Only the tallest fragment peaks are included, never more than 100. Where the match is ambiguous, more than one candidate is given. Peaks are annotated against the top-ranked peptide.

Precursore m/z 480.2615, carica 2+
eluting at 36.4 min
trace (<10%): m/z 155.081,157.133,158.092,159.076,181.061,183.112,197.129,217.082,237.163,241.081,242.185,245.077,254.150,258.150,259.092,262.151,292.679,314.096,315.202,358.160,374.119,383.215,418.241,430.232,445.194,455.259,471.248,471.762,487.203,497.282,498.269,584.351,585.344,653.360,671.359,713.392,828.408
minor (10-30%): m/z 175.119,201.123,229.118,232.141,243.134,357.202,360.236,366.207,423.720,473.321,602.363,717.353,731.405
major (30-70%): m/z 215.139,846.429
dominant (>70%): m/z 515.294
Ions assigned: y1 +R = 175.119; y2 +G = 232.141; y3 +K = 360.236; y4 +L = 473.321; y4++ = 237.163; y5 +E = 602.363; y6 +E = 731.405; y6++ = 366.207; y7 +D = 846.429; y7++ = 423.720; b2 +ID = 229.118; b3 +E = 358.160; b4 +E = 487.203; y1-NH3 = 158.092; y5-H2O = 584.351; y5-H2O++ = 292.679; y6-H2O = 713.392; y6-H2O++ = 357.202; a2 = 201.123; internal-DE-CO = 217.082; internal-EE-H2O = 241.081; internal-LK = 242.185; internal-DE = 245.077; internal-EE = 259.092; internal-DEE = 374.119
ID: IDEELKGR
Match probability: 0.99
PTMs: none
Molecular formula: C40H70N12O15
Calculated mass: 958.5084 Da
Error: +0.1 ppm
Matched intensity: 54%
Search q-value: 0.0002
Neutral mass: 958.508 Da
Order not shown by the fragments: none
Probable co-eluting peptide: LESDPGVSR, charge 2, m/z 480.24; its peaks: b2 = 243.134; y2 = 262.151; y4 = 418.241; b4 = 445.194; y5 = 515.294; y7 = 717.353

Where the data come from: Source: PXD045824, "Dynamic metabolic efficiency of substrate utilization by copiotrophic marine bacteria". The study covers Alteromonas macleodii and Ruegeria pomeroyi DSS-3. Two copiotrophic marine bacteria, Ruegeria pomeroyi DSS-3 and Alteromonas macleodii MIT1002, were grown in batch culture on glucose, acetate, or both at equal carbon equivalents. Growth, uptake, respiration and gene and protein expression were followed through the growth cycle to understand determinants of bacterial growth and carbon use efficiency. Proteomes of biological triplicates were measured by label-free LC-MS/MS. Experimental condition: strain: DSS-3; material: cells; medium: acetate. enzyme=trypsin. Recorded on Orbitrap Fusion.